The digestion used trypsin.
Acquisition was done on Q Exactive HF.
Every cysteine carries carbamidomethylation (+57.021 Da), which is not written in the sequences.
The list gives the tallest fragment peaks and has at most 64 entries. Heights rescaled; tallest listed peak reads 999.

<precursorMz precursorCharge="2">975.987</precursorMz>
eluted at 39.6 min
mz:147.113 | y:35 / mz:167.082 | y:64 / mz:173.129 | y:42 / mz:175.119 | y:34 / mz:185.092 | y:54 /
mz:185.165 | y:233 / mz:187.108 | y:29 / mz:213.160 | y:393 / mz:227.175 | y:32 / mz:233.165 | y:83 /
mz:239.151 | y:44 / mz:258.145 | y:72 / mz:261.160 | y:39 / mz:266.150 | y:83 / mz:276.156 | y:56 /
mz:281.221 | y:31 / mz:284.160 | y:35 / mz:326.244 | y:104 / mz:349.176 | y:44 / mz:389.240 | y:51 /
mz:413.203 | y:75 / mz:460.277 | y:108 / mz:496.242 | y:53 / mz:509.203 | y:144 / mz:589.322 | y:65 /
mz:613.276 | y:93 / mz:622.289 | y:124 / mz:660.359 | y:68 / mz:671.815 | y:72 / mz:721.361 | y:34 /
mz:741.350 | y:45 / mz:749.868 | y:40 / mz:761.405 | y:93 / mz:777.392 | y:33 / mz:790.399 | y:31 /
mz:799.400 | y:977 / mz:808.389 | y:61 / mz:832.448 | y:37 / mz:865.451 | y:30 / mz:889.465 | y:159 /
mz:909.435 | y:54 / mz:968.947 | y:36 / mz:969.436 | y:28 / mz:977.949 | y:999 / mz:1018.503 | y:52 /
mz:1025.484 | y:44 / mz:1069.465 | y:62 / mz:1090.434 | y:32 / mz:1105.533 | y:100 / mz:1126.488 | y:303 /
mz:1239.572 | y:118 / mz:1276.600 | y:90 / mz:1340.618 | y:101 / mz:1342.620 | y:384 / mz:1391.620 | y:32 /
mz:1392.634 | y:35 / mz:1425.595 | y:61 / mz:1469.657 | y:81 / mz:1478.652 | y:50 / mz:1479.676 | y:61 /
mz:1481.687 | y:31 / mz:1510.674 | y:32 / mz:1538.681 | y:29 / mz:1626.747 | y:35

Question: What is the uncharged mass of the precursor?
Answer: The calculation (m/z − 1.00728) × 2 returns 1949.959 Da.

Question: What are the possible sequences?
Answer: VLLFSDGNSQ[Deamidated]GATAEAIEK - confident, 99%

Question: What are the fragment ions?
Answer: 213.16: b2, 185.17: a2, 889.47: y9, 460.28: y4, 326.24: b3, 1105.53: y11, 761.41: y7, 1276.60: y13, 258.15: y2-H2O, 660.36: y6, 589.32: y5, 276.16: y2, 1018.50: y10, 389.24: y3, 1478.65: y15, 832.45: y8, 1392.63: y14 iso1, 147.11: y1, 1391.62: y14

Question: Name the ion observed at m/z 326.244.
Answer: The signal at m/z 326.244 is annotated b3: the first 3 residues (VLL), charge 1+.

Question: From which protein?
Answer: Collagen alpha-1(VI) chain (Col6a1, Q04857), residues 936 to 954.

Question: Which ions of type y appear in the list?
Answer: y1, y2, y3, y4, y5, y6, y7, y8, y9, y10, y11, y13, y14 and y15.

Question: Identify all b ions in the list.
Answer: b2 and b3.